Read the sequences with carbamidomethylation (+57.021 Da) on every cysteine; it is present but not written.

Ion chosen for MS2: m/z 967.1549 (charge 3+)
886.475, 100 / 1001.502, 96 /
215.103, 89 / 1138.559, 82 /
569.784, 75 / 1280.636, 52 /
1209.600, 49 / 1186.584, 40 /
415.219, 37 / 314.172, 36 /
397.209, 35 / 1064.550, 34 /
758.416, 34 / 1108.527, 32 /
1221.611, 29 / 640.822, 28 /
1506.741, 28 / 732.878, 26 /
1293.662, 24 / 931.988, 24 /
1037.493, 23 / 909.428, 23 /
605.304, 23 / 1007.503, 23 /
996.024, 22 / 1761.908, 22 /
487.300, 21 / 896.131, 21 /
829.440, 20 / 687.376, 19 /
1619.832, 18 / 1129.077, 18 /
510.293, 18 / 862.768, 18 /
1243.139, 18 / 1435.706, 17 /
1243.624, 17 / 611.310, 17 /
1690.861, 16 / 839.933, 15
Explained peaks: 215.103 = b2, 314.172 = b3, 397.209 = b4-H2O, 415.219 = b4, 487.300 = y4, 510.293 = b5-H2O, 569.784 = y11^2, 605.304 = y12^2, 611.310 = b11^2, 640.822 = y13^2, 687.376 = y6, 732.878 = y15^2, 758.416 = y7, 839.933 = y17^2, 862.768 = y25^3, 886.475 = y9, 909.428 = b8, 931.988 = y19^2, 996.024 = y20^2, 1001.502 = y10, 1007.503 = b19^2, 1037.493 = b9, 1064.550 = y21^2, 1108.527 = b10, 1129.077 = y22^2, 1138.559 = y11, 1186.584 = y23^2, 1209.600 = y12, 1221.611 = b11, 1280.636 = y13, 1293.662 = y25^2, 1435.706 = b13, 1506.741 = b14, 1619.832 = b15, 1690.861 = b16, 1761.908 = b17
Candidate peptides:
#1 DVVTLDEHQAIVDAIAAHDGAAAEQALR 0.99
Chemical formula: C123H199N37O44; Precursor mass error: -1.5 ppm; Share of listed intensity explained: 94%; Bond coverage: 20 of 27; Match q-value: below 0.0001; Protein: Transcriptional regulator, GntR family (Pden_3944, A1B916); Measured neutral mass: 2898.443 Da

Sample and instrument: Organism of origin: Paracoccus denitrificans PD1222. Conditions of this sample: strain: PD1222; material: cells; time: mid-exponential phase; extract: SDS lysate, tryptic peptides (SP3). Digestion was done with trypsin. The spectra were recorded on Q Exactive.